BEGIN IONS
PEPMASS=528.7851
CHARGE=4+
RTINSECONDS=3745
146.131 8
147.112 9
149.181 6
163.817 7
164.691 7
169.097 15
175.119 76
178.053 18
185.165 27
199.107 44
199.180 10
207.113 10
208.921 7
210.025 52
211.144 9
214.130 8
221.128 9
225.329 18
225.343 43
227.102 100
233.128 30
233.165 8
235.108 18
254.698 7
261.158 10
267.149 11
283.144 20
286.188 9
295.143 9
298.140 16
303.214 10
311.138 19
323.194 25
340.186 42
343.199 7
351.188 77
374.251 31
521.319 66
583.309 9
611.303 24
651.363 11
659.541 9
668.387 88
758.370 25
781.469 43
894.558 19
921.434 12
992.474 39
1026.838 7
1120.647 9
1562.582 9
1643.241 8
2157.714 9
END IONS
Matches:
#1 [+57.0215]-RHPYFYAPELLFFAKR: moderate, 80%
#2 RH[+57.0215]PYFYAPELLFFAKR: very weak, 5%
The fragments leave the site open.
Protein's organism: Homo sapiens
Observed mass: 2111.111 Da
Fragment assignments for the leading candidate: 169.10 [int AP] | 175.12 [y1] | 199.11 [int PE-CO] | 207.11 [int YA-CO] | 214.13 [b1] | 227.10 [int PE] | 235.11 [int YA] | 261.16 [y6 3+] | 267.15 [int FF-CO] | 283.14 [int YF-CO] | 286.19 [y2-NH3] | 295.14 [int FF] | 298.14 [int APE] | 303.21 [y2] | 311.14 [int YF] | 323.19 [a2] | 340.19 [int PEL] | 351.19 [b2] | 374.25 [y3] | 521.32 [y4] | 583.31 [a4] | 611.30 [b4] | 651.36 [y5-NH3] | 668.39 [y5] | 758.37 [b5] | 781.47 [y6] | 894.56 [y7] | 921.43 [b6] | 992.47 [b7] | 1120.65 [y9]

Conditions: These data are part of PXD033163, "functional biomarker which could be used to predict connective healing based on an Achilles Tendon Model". The sample is from Homo sapiens. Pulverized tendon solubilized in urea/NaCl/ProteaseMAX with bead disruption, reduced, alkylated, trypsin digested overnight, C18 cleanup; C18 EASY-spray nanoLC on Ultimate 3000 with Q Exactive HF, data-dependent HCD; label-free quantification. Recorded for this sample: material: Achilles tendon biopsy; clinical group: acute Achilles tendon rupture; method: C18 nanoLC, Q Exactive HF, data-dependent HCD. Proteins were proteolysed with trypsin. Fragmentation was carried out by HCD.